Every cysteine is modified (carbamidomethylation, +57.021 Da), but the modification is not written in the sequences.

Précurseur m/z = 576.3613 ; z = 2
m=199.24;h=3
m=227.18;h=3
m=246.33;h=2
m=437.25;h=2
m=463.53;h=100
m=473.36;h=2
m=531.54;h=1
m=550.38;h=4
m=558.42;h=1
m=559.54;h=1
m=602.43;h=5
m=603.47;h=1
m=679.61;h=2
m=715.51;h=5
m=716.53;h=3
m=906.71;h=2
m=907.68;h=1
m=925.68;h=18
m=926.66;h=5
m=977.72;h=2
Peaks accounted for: 246.33 is y2 +AR, 473.36 is y4 +QV, 602.43 is y5 +E, 715.51 is y6 +L, 925.68 is y8 +PI, 463.53 is y8++, 227.18 is b2 +LL, 550.38 is b5 +PIL, 679.61 is b6 +E, 906.71 is b8 +QV, 977.72 is b9 +A, 199.24 is a2, 603.47 is y5 isotope, 716.53 is y6 isotope, 926.66 is y8 isotope
Assignment: LLPILEQVAR - 99%
PTMs: none
Chemical formula: C53H94N14O14
Monoisotopic mass: 1150.7074 Da
Precursor mass error: +0.6 ppm
Explained intensity: 96%
Backbone bonds with an ion: 6 of 9
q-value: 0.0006
From protein: Chaperonin GroEL 2 (groEL2, Q1D2S1)
Residues: 232-241
Taxon: Myxococcus xanthus
Observed mass: 1150.708 Da
Order taken from the database: P3-I4, Q7-V8

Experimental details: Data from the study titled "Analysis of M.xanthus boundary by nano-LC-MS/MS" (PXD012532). Taxon: Myxococcus xanthus DK 1622. Conditions of this sample: strain: DK1622; material: colony cells from interaction zone; medium: CTT agar (1.5%); pairing: wild type with wild type (non-boundary); genotype: wild type. The digest was prepared with trypsin. Fragment spectra were generated by CID and measured on LTQ Orbitrap Velos. The fragment scans are low resolution (about ±0.5 m/z).